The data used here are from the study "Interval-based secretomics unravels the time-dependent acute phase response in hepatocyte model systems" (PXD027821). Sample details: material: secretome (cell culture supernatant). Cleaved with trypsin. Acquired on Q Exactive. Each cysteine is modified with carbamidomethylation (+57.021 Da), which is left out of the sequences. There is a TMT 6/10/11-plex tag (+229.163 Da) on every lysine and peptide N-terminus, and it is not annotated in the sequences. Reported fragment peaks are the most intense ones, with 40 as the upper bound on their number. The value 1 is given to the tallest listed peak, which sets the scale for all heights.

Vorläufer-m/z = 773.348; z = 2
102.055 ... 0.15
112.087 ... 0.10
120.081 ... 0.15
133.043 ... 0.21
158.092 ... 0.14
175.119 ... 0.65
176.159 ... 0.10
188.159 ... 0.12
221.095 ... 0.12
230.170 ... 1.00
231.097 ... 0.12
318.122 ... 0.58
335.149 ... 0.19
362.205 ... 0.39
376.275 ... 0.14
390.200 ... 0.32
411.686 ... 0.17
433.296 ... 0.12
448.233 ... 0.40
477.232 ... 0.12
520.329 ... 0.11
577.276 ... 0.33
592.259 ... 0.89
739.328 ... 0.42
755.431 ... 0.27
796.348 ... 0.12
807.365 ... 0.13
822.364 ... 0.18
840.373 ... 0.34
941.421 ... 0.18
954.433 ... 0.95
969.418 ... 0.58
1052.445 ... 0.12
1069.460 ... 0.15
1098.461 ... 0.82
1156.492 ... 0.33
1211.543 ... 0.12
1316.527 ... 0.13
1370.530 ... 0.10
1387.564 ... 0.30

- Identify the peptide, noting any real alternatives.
  CSDFTEEICR (prob. 0.99)

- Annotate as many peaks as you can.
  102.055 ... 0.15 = E immonium
112.087 ... 0.10 = R-NH3 immonium
120.081 ... 0.15 = F immonium
133.043 ... 0.21 = C(cam) immonium
158.092 ... 0.14 = y1-NH3
175.119 ... 0.65 = y1
176.159 ... 0.10 = ?
188.159 ... 0.12 = ?
221.095 ... 0.12 = ?
230.170 ... 1.00 = cleaved tag
231.097 ... 0.12 = internal TE
318.122 ... 0.58 = y2-NH3
335.149 ... 0.19 = y2
362.205 ... 0.39 = a1
376.275 ... 0.14 = ?
390.200 ... 0.32 = b1
411.686 ... 0.17 = ?
433.296 ... 0.12 = ?
448.233 ... 0.40 = y3
477.232 ... 0.12 = b2
520.329 ... 0.11 = ?
577.276 ... 0.33 = y4
592.259 ... 0.89 = b3
739.328 ... 0.42 = b4
755.431 ... 0.27 = ?
796.348 ... 0.12 = ?
807.365 ... 0.13 = y6
822.364 ... 0.18 = b5-H2O
840.373 ... 0.34 = b5
941.421 ... 0.18 = a6
954.433 ... 0.95 = y7
969.418 ... 0.58 = b6
1052.445 ... 0.12 = ?
1069.460 ... 0.15 = y8
1098.461 ... 0.82 = b7
1156.492 ... 0.33 = y9
1211.543 ... 0.12 = b8
1316.527 ... 0.13 = ?
1370.530 ... 0.10 = ?
1387.564 ... 0.30 = ?

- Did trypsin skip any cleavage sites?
  Missed sites: 0.

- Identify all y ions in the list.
  y1, y2, y3, y4, y6, y7, y8 and y9.